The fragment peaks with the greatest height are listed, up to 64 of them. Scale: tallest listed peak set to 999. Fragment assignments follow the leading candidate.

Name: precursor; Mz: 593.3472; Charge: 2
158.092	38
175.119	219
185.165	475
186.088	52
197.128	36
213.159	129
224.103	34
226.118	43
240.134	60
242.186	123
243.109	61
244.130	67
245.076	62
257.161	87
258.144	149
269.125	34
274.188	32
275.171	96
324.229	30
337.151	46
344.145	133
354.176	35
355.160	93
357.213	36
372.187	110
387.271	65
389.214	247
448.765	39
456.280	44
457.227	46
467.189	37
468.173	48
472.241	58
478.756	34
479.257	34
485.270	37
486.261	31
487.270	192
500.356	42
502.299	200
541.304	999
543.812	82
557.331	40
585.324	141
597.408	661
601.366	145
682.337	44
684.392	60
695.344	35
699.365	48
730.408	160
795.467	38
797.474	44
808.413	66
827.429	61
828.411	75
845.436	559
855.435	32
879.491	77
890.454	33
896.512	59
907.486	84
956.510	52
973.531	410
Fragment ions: [(275.17, "y2"), (389.21, "y3"), (502.30, "y4"), (601.37, "y5"), (730.41, "y6"), (845.44, "y7"), (973.53, "y8"), (487.27, "y8^2"), (543.81, "y9^2"), (213.16, "b2"), (456.28, "b4"), (585.32, "b5"), (684.39, "b6"), (797.47, "b7"), (257.16, "y2-H2O"), (258.14, "y2-NH3"), (372.19, "y3-NH3"), (485.27, "y4-NH3"), (827.43, "y7-H2O"), (828.41, "y7-NH3"), (956.51, "y8-NH3"), (478.76, "y8-NH3^2"), (324.23, "b3-NH3"), (185.17, "a2"), (557.33, "a5"), (242.19, "int. LK"), (243.11, "int. NQ"), (244.13, "int. KD"), (245.08, "int. DE"), (344.15, "int. DEV"), (357.21, "int. LKD"), (457.23, "int. DEVI"), (472.24, "int. KDEV"), (479.26, "y8-NH3^2 13C")]
Best hit: VLKDEVINQK (prob. 0.50); alternatively VLKDEVLNQK (prob. 0.50)
The I/L forms fit the peaks equally well.

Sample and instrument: Sampled organism(s): Nitrospira marina Nb-295. Recorded for this sample: strain: Nb-295; material: cells. Digest: trypsin. Tandem mass spectra were obtained on Q Exactive.